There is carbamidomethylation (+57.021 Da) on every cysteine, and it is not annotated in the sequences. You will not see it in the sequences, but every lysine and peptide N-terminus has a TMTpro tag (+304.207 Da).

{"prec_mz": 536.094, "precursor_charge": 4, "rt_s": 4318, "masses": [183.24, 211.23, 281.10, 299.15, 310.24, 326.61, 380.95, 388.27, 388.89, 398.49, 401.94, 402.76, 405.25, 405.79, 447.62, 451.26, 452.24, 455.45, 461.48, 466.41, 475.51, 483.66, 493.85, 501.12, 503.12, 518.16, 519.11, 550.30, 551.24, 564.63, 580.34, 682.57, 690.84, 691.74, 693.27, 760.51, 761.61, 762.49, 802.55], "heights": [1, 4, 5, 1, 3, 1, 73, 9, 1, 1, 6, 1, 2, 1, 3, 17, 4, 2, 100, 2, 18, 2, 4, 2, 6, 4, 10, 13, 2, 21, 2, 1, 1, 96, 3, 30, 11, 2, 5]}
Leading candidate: ISPEAFKPLVK 98%
Formula: C83[13C]21H172N16[15N]6O24 | Explained intensity: 59% | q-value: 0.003 | From protein: Decorin (Dcn, P28654) | Location: 115-125 | Observed mass: 2140.347 Da | Order not fixed by the main ion series: I1-A5, P8-L9
Fragment ions: y1 (451.26), y2 (550.30), y4 (760.51), y4 2+ (380.95), b5 (802.55), b5 2+ (401.94), b6 2+ (475.51), b7 2+ (691.74), y1 isotope (452.24), y2 isotope (551.24), y4 isotope (761.61)

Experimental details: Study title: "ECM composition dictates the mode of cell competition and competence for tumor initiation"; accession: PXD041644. Origin (species): Mus musculus. Dermis lysed in SDS/TEAB, S-Trap digestion with trypsin, TMTpro labelling of 12 samples, PNGaseF, high-pH RP-HPLC into 24 fractions, nanoLC on a 110 cm µPAC column, Orbitrap Fusion Lumos. Proteolysis: trypsin. Instrument: Orbitrap Fusion Lumos, CID. Low-resolution MS/MS; allow 0.5 m/z on fragment masses.